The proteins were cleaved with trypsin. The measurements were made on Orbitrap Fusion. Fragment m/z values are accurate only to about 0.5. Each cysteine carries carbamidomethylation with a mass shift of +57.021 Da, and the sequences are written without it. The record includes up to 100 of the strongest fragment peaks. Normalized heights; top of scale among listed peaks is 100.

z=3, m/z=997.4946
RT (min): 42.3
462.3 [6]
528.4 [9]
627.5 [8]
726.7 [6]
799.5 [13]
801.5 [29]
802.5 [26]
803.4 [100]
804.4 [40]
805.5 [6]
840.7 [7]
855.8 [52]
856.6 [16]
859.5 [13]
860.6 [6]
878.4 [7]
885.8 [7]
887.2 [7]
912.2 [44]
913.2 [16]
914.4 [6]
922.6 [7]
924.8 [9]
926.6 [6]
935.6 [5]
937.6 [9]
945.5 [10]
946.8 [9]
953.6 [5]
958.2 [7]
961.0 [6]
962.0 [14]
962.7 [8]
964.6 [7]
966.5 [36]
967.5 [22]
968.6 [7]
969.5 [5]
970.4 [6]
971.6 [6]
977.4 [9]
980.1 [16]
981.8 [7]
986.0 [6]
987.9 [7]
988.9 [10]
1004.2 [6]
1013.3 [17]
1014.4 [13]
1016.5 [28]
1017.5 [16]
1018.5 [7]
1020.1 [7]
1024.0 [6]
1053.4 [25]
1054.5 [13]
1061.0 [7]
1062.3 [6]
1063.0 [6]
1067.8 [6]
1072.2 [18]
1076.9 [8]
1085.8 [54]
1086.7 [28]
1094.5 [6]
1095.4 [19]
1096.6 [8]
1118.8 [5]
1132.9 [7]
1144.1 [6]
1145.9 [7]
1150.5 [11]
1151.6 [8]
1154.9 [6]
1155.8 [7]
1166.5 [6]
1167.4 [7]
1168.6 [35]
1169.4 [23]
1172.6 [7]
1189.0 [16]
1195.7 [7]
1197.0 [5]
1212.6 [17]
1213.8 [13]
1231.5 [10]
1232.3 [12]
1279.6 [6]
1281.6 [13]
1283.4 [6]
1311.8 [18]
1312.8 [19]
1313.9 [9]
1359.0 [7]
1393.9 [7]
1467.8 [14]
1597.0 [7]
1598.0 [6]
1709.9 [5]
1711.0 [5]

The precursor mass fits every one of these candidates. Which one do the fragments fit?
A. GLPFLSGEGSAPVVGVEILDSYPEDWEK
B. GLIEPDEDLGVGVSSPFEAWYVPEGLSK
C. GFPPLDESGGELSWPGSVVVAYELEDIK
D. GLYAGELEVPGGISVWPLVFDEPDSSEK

Candidate A. b and y ions that find a matching peak: 21 for A, 4 for B, 5 for C and 6 for D.

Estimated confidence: 99%
Annotation: y6 = 803.4, b22-H2O++ = 1085.8, b18++ = 855.8, b19++ = 912.2, y6 M+1 = 804.4, y7 = 966.5, y9 = 1168.6, b8 = 801.5, b11 = 1016.5, y8 = 1053.4, y9 M+1 = 1169.4, y7 M+1 = 967.5, b14 = 1311.8, b21++ = 1013.3, b13 = 1212.6, b11 M+1 = 1017.5, y22++ = 1189.0, b16 = 1467.8, y10 = 1281.6, b13 M+1 = 1213.8, y8 M+1 = 1054.5, y23++ = 1232.3, y9-H2O = 1150.5, b10 = 945.5, b5 = 528.4, y9-H2O M+1 = 1151.6, b17 = 1597.0, y3 = 462.3, b17 M+1 = 1598.0, b18 = 1709.9, b18 M+1 = 1711.0